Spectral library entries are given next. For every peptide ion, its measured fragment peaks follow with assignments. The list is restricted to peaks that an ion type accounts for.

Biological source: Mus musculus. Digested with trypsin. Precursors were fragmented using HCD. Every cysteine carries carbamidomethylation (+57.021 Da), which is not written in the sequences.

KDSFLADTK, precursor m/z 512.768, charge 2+
101.11 14 a1
120.08 8 imm F
129.10 100 y1-18
130.09 19 y1-17
147.11 35 y1
185.13 3 int LA
207.11 3 int SF-28
226.12 10 b2-18
227.10 9 b2-17
230.15 15 y2-18
231.13 3 y2-17
235.11 7 int SF
244.13 15 b2
248.16 95 y2
261.16 2 int FL
300.16 6 int LAD
314.13 3 b3-17
331.16 4 b3
332.12 11 int DSF-18
345.18 4 y3-18
348.19 6 int SFL
350.13 13 int DSF
363.19 18 y3
416.21 3 y4-18
434.22 19 y4
447.22 3 int FLAD
450.23 3 a4
460.22 2 b4-18
461.20 2 b4-17
463.22 8 int DSFL
478.23 3 b4
503.76 2 p-18^2+
504.25 8 p-17^2+
547.31 15 y5
563.32 7 a5
591.31 7 b5
662.35 6 b6
694.38 9 y6
759.37 5 b7-18
760.35 4 b7-17
763.40 4 y7-18
777.38 27 b7
781.41 32 y7
878.42 10 b8
896.43 52 y8
Match probability: 99%